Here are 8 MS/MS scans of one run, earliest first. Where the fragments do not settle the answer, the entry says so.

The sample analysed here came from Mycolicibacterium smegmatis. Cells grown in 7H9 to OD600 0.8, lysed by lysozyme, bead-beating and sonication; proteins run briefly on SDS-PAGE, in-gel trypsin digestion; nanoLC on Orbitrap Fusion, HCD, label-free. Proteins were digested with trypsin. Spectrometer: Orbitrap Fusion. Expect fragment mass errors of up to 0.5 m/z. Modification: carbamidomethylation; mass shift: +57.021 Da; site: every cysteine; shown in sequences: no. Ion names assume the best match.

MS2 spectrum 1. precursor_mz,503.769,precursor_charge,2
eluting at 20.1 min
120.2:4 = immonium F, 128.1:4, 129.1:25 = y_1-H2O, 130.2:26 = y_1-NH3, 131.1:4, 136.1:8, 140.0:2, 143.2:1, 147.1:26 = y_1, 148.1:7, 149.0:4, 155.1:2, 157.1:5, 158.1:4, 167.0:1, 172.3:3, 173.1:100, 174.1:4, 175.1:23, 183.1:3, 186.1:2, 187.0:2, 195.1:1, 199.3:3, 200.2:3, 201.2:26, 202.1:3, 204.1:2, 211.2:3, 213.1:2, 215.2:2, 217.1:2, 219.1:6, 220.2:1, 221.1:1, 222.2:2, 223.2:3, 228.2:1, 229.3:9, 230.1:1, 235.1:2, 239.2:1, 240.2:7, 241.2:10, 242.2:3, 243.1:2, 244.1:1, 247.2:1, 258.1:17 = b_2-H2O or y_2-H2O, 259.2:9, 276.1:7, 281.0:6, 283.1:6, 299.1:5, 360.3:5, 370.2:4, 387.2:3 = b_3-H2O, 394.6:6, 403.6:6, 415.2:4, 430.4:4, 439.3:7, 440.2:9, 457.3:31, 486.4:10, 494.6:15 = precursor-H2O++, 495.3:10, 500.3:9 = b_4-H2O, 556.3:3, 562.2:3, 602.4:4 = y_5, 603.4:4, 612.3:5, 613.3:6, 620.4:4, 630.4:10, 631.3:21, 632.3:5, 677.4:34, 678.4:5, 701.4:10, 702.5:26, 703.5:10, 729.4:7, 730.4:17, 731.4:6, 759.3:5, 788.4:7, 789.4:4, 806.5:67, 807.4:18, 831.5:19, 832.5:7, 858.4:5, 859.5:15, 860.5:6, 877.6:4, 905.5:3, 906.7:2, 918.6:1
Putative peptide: QFEIRGEK
Estimated probability: 0.25

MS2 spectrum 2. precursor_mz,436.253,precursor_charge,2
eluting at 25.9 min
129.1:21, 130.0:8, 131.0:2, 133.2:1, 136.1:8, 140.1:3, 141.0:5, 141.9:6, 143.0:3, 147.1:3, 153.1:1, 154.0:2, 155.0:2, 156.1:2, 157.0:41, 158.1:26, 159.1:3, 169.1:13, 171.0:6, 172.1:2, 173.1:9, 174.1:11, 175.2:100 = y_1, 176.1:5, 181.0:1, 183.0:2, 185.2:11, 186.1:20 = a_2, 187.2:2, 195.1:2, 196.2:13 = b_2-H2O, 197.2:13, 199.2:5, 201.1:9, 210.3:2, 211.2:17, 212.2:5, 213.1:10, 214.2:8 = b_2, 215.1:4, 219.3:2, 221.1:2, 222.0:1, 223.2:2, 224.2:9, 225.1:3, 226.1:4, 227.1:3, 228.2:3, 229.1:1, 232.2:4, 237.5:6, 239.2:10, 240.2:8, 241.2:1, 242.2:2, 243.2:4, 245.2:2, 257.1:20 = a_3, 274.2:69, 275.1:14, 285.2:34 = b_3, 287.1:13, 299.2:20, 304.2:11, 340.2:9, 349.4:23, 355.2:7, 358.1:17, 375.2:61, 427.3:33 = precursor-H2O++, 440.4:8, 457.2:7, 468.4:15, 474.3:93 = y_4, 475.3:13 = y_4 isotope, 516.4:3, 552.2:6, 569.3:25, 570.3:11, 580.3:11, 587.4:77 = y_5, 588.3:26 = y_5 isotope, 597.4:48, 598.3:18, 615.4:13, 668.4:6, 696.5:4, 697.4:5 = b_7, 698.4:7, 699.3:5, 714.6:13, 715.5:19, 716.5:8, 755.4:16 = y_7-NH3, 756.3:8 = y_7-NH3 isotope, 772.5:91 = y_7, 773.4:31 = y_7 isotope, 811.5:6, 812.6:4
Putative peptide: VNALGEIR
Estimated probability: 0.35

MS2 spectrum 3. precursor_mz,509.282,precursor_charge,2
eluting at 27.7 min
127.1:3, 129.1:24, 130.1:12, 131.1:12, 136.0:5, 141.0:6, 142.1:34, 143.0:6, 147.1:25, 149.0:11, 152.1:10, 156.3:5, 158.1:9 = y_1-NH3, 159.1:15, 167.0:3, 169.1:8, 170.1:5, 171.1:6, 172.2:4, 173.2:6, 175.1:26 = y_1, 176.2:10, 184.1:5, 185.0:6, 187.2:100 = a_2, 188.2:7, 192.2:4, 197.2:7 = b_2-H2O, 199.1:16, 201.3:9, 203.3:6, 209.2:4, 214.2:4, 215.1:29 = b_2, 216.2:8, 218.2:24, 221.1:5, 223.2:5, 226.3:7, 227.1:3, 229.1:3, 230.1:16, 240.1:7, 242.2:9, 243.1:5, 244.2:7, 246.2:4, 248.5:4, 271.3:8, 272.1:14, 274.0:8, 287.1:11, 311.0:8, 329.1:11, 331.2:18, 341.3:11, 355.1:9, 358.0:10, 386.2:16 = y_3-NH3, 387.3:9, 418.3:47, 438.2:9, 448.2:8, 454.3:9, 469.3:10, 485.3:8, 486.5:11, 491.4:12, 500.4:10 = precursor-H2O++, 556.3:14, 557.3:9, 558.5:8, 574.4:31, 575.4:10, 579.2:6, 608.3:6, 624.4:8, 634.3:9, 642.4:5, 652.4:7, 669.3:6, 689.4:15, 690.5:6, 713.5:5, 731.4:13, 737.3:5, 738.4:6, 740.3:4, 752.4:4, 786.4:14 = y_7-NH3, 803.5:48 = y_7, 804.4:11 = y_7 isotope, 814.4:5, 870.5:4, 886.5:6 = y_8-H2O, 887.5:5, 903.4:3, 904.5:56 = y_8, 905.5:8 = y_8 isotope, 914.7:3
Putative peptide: ITATDLEVR
Estimated probability: 0.55

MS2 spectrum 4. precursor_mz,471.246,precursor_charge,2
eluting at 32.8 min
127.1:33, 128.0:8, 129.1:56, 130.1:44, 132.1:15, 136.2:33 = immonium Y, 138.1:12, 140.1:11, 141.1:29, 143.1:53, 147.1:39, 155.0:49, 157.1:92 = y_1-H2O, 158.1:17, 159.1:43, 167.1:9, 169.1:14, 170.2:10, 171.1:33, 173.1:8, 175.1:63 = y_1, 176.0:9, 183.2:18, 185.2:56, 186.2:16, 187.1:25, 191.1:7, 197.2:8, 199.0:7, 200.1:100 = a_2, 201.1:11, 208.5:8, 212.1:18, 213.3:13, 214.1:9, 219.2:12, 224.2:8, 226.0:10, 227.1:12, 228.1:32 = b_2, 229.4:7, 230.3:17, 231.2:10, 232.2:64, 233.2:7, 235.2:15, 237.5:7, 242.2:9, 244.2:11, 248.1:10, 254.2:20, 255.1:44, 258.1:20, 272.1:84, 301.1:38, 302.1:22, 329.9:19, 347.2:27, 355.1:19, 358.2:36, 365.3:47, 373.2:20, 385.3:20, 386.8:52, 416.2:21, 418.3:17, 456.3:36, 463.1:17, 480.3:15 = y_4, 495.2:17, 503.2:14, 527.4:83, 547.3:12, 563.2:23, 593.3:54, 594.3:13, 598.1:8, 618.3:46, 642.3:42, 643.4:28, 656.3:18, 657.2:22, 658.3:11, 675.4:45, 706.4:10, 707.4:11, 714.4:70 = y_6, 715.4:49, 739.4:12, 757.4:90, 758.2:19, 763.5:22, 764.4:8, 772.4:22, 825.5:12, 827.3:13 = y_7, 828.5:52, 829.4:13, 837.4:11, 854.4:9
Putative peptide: NIAYAAYR
Estimated probability: 0.75

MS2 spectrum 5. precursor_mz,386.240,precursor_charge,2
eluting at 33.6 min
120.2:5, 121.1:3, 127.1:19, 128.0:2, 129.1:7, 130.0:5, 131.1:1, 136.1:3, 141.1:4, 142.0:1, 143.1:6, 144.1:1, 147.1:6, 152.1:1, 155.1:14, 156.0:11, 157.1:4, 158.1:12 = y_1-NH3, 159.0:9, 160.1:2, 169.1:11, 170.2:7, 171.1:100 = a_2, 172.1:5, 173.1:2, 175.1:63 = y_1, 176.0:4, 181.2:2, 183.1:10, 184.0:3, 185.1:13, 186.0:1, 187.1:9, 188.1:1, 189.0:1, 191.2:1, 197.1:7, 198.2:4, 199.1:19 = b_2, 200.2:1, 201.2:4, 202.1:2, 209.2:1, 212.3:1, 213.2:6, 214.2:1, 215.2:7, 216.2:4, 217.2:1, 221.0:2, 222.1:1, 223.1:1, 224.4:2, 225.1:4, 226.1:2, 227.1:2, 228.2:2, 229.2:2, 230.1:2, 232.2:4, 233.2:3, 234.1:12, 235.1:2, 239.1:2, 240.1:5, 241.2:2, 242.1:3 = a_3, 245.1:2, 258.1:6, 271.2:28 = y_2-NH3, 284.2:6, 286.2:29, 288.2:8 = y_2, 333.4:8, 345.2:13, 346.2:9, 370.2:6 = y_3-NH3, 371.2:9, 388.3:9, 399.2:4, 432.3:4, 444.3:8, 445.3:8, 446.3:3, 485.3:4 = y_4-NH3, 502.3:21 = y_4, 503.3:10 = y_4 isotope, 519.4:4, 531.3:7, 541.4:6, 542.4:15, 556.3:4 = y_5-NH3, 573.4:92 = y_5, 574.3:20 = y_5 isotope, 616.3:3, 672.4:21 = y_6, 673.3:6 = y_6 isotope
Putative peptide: VVADVLR
Estimated probability: 0.75

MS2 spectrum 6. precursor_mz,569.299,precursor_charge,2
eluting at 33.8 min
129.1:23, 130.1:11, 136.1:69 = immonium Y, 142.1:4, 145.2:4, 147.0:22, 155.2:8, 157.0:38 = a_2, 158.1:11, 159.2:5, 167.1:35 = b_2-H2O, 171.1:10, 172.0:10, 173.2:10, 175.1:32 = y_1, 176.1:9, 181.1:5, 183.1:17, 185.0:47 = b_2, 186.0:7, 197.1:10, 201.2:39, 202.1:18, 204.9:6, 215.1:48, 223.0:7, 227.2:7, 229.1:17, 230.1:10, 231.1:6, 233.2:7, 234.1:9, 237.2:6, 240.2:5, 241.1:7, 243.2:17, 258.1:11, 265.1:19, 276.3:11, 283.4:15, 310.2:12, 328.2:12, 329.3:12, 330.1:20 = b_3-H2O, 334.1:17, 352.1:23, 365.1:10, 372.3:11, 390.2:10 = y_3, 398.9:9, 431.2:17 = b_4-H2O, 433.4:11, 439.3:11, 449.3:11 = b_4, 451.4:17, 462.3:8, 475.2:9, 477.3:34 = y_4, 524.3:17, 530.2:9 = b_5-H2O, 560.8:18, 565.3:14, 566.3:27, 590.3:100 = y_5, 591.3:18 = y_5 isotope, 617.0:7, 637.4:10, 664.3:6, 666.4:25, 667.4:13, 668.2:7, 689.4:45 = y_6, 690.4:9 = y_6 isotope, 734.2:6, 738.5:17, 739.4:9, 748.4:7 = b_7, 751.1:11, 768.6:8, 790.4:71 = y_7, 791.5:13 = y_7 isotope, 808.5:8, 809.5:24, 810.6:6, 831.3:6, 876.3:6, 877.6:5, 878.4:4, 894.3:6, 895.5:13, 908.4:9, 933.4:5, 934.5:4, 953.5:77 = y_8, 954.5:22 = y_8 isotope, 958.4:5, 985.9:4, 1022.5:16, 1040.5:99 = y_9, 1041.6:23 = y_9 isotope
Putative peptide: PSYTVLSSQR
Estimated probability: 0.90

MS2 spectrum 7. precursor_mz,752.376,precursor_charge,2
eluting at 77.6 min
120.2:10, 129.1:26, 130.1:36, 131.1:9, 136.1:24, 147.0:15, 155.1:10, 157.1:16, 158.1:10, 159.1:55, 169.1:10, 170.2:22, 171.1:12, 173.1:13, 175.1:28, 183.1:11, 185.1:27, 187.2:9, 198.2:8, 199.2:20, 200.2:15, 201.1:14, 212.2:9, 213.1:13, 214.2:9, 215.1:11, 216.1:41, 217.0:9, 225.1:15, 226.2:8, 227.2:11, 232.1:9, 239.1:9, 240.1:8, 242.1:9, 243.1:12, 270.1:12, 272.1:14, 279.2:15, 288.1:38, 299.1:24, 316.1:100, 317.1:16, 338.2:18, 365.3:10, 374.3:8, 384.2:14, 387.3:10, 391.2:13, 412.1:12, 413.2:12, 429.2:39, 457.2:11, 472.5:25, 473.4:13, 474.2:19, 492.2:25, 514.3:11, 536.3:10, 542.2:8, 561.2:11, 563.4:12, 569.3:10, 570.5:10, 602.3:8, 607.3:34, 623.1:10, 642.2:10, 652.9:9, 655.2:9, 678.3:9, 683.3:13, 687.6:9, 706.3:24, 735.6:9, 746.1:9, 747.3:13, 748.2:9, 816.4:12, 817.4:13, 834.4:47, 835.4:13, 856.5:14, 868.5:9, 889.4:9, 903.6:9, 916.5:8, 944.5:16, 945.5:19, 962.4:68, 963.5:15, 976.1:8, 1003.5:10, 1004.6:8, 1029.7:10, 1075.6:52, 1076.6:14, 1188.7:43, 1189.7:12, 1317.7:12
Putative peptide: no confident match

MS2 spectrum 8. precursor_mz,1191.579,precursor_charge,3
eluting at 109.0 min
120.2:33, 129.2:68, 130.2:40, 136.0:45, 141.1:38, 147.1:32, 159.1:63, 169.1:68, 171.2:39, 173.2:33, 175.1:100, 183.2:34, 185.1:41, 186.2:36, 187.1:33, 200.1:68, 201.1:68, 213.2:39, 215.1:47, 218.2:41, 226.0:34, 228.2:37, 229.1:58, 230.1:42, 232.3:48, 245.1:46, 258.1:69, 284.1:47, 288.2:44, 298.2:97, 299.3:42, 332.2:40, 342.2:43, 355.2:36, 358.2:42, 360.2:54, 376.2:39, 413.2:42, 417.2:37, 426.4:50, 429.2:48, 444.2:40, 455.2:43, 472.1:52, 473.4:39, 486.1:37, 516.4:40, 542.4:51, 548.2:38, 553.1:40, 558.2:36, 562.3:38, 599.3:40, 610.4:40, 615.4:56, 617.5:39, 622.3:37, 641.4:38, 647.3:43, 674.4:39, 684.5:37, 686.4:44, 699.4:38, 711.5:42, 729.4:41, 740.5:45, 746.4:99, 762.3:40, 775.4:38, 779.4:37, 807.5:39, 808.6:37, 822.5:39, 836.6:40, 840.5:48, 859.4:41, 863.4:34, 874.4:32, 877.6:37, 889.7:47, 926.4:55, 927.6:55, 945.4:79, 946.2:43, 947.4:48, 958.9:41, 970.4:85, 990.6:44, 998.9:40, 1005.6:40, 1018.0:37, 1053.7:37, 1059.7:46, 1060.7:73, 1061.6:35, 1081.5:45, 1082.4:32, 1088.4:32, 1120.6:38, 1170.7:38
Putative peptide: none found